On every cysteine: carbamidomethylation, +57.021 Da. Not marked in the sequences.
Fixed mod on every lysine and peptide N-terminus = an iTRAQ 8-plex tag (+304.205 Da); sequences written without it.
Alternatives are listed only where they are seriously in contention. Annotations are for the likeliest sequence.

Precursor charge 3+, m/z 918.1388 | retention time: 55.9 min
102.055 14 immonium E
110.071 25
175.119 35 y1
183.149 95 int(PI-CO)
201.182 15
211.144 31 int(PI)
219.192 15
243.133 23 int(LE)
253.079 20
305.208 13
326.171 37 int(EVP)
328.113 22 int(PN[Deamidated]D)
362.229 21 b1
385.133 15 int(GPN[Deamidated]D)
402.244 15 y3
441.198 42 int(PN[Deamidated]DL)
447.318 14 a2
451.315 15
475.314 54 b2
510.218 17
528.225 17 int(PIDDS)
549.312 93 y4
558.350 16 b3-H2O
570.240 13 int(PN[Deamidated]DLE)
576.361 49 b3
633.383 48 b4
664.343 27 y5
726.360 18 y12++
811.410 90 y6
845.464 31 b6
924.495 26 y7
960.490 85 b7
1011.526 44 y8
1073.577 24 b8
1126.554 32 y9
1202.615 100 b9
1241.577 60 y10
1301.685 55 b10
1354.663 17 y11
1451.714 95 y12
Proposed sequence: GLTGPN[Deamidated]DLEVPIDDSIFDFQVR
Confidence in the match: near certain
Mass error: +1.3 ppm
Bonds covered: 19 of 21
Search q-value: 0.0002
Protein: Fibronectin type-III domain-containing protein (C7M84_005575, A0A3R7SUM1)
Precursor neutral mass: 2751.395 Da

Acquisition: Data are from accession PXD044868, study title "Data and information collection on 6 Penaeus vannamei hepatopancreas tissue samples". The sample was obtained from Penaeus vannamei. Conditions of this sample: material: hepatopancreas; treatment: white spot syndrome virus infection; time: 12 h post infection. Protein cleavage by trypsin. Tandem mass spectra were obtained on Q Exactive HF.